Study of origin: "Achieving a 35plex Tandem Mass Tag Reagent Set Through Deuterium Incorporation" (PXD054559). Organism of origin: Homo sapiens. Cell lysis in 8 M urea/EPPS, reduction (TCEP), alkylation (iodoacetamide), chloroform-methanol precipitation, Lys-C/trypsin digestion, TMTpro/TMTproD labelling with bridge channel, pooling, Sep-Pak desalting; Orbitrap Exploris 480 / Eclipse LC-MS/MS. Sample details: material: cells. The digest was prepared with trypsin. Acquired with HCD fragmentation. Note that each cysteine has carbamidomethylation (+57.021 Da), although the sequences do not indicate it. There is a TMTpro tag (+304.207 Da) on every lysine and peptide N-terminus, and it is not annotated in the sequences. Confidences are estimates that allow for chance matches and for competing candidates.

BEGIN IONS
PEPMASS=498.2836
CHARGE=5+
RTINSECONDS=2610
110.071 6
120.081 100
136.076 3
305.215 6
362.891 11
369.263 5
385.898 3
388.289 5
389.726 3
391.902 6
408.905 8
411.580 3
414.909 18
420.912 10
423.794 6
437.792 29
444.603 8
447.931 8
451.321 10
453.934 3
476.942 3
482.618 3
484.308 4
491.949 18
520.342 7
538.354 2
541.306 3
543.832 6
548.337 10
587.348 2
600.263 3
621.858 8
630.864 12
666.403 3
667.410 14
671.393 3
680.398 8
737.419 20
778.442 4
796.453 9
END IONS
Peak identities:
y(1)	451.32
y(2)	520.34
y(3)	667.41
y(4)	796.45
b(1)++	369.26
b(2)++	437.79
b(4)++	543.83
b(4)+++	362.89
b(5)++	587.35
b(5)+++	391.90
b(6)++	630.86
b(6)+++	420.91
b(7)++	680.40
b(7)+++	453.93
b(8)++	737.42
b(8)+++	491.95
y(4)-H2O	778.44
y(4)-H2O++	389.73
b(6)-H2O++	621.86
b(7)-H2O++	671.39
int PDSSVN	600.26
imm(H)	110.07
imm(F)	120.08
cleaved tag	305.22
Call: KHPDSSVNFAEFS(-h2o)K (high)
Mods: dehydration on S13
Molecular formula: C95[13C]21H178N22[15N]6O31
Calculated mass: 2486.3739 Da
Bond coverage: 11 of 13
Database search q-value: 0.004
Source protein: High mobility group protein B2 (HMGB2, P26583)
Organism: Homo sapiens
Order taken from the database: P3-D4, F9-A10